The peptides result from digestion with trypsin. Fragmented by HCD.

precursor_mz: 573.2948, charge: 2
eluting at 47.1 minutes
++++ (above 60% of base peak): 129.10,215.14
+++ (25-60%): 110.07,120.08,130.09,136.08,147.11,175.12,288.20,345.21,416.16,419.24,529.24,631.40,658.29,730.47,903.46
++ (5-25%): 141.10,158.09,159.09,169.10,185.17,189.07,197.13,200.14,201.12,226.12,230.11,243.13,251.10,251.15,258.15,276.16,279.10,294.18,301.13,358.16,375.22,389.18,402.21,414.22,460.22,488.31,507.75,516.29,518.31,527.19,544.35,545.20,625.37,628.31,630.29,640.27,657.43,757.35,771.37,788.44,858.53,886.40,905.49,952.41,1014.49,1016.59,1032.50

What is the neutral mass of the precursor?
Taking the proton mass 1.00728 off the m/z and then multiplying by 2 gives 1144.575 Da.

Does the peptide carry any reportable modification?
None to report.

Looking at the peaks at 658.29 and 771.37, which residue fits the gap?
The peaks are 113.08 apart, matching leucine or isoleucine (L/I) with residue mass 113.08.

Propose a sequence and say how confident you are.
- LEDYHLVEK [firm, 99%]

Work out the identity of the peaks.
110.07 imm H, 129.10 y1-H2O, 130.09 y1-NH3, 136.08 imm Y, 147.11 y1, 215.14 a2, 243.13 b2, 258.15 y2-H2O, 276.16 y2, 358.16 b3, 375.22 y3, 414.22 int. YHL, 416.16 int. DYH, 488.31 y4, 507.75 y8-H2O²⁺, 529.24 int. DYHL, 545.20 int. EDYH, 625.37 y5, 630.29 a5, 640.27 b5-H2O, 658.29 b5, 771.37 b6, 788.44 y6, 903.46 y7, 1014.49 y8-H2O, 1032.50 y8

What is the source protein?
Catalase-1 (CAT1, Q43206), residues 42 to 50 (shared; other genes: 4).